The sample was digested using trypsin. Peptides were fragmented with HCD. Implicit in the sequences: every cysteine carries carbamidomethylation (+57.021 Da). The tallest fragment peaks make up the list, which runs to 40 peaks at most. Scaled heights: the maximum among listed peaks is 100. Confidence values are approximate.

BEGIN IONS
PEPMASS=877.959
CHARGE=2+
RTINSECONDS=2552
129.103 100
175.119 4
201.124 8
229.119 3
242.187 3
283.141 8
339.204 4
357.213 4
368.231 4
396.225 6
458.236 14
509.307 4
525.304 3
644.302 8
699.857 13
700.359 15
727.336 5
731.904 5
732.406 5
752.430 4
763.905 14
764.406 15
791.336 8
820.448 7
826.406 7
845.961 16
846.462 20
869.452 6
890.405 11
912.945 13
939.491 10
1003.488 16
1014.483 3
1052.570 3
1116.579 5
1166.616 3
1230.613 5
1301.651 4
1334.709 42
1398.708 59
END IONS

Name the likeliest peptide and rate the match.
DLKPANILVM(ox)GEGPER (0.99)

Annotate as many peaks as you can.
y1+ 175.12; a2+ 201.12; b2+ 229.12; int LK 242.19; int PAN 283.14; b3-H2O+ 339.20; b3+ 357.21; int PANI 396.23; y4+ 458.24; int PANIL 509.31; b5+ 525.30; y6+ 644.30; y13++ 699.86; y13++ M+1 700.36; y7-CH4SO+ 727.34; y14-CH4SO++ 731.90; y14-CH4SO++ M+1 732.41; b7+ 752.43; y14++ 763.91; y14++ M+1 764.41; y7+ 791.34; y15++ 820.45; y8-CH4SO+ 826.41; precursor-CH4SO++ 845.96; precursor-CH4SO++ M+1 846.46; precursor-NH3++ 869.45; y8+ 890.41; y9-CH4SO+ 939.49; y9+ 1003.49; y10-CH4SO+ 1052.57; y10+ 1116.58; y11-CH4SO+ 1166.62; y11+ 1230.61; y12+ 1301.65; y13-CH4SO+ 1334.71; y13+ 1398.71